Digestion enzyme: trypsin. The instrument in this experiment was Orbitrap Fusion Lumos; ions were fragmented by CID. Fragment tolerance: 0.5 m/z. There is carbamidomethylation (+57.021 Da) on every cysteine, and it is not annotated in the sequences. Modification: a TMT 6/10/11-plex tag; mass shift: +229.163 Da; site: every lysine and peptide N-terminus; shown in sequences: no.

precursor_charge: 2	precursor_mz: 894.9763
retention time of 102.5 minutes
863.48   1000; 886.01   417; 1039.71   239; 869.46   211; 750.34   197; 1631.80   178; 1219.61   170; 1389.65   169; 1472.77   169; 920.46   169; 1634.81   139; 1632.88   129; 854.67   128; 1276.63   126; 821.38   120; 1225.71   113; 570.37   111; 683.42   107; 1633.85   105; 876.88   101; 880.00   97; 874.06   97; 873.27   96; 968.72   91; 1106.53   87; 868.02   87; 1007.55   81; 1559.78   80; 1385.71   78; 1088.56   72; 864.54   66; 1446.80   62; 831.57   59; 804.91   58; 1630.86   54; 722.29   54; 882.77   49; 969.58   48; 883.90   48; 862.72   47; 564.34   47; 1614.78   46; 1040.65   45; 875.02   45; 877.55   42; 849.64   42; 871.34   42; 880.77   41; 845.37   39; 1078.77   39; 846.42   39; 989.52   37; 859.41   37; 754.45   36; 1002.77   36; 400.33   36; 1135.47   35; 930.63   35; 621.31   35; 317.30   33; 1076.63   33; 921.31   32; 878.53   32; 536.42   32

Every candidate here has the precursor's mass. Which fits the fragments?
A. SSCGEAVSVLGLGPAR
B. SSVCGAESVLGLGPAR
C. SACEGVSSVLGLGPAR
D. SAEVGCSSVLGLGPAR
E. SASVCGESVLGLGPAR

SSCGEAVSVLGLGPAR, labeled A.

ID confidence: near certain
Ions assigned: 317.30 b1, 400.33 y4, 536.42 a3, 564.34 b3, 570.37 y6, 621.31 b4, 683.42 y7, 722.29 a5, 750.34 b5, 821.38 b6, 869.46 y9, 886.01 precursor-H2O++, 920.46 b7, 921.31 b7 isotope, 968.72 y10, 969.58 y10 isotope, 989.52 b8-H2O, 1007.55 b8, 1039.71 y11, 1040.65 y11 isotope, 1088.56 b9-H2O, 1106.53 b9, 1219.61 b10, 1225.71 y13, 1276.63 b11, 1385.71 y14, 1389.65 b12, 1446.80 b13, 1472.77 y15, 1614.78 b15